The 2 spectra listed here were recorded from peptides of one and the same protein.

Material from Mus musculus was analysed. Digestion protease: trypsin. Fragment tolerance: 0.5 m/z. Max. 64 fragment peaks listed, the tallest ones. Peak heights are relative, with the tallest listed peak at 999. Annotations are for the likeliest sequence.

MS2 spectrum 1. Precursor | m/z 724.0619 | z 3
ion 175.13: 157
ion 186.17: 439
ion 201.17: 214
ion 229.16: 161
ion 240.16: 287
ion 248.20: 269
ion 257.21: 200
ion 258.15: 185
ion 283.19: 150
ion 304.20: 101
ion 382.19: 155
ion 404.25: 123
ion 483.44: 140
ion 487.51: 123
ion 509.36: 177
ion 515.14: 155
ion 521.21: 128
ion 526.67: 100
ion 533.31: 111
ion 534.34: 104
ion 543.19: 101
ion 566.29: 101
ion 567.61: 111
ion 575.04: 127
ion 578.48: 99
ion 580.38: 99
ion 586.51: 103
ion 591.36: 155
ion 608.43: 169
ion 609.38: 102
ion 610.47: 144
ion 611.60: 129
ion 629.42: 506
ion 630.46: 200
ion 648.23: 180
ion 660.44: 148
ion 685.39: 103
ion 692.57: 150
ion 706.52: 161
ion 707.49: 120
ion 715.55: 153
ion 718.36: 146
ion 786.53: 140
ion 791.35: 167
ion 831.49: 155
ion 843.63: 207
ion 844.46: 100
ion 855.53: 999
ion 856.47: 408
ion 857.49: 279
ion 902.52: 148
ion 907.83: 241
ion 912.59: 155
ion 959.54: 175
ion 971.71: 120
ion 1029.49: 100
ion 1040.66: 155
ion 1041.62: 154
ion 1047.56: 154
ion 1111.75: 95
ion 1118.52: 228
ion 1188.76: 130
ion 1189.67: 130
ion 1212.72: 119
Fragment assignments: a2 (201.17); b2 (229.16); y2 (248.20); y6 (629.42); y6 M+1 (630.46); b6 (715.55); precursor-H2O^3 (718.36); b7 (786.53); y17^2 (843.63); y8 (855.53); y8 M+1 (856.47); y18^2 (907.83); b18^2 (912.59); y19^2 (971.71); y10 (1040.66); y11 (1111.75); y12 (1212.72)
Peptide: VEKKTEAATTAGKPEPNAVTK
Probability correct: 99%

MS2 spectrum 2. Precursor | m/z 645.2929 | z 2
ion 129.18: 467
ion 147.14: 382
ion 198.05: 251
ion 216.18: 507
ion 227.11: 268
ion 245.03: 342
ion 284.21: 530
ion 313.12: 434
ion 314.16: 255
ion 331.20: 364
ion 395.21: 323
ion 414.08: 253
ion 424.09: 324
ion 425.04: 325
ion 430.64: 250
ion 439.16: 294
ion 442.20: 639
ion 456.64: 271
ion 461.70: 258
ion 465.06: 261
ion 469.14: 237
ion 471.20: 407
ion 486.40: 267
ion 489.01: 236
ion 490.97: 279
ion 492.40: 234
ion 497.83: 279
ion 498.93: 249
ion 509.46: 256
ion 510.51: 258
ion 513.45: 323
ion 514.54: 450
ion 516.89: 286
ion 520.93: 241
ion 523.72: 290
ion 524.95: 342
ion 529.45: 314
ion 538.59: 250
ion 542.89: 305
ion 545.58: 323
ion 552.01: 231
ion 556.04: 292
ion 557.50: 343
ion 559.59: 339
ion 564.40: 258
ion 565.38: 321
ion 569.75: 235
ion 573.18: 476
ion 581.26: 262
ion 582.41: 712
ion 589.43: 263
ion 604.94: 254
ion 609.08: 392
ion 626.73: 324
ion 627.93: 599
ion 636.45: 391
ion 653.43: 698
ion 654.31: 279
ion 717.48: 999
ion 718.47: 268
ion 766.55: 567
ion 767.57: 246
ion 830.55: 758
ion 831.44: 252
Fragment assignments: y1-H2O (129.18); y1 (147.14); b2-H2O (227.11); b2 (245.03); y2 (284.21); b4-H2O (442.20); b5 (573.18); precursor-H2O^2 (636.45); y6 (717.48); y6 M+1 (718.47); y7 (830.55); y7 M+1 (831.44)
Peptide: EDSQLASM(ox)QHK
Probability correct: 99%

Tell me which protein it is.
Microtubule-associated protein 4 (Map4, P27546).

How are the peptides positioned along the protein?
EDSQLASMQHK (577-587), VEKKTEAATTAGKPEPNAVTK (929-949).

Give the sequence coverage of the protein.
3%, that is 32 of 1125 residues.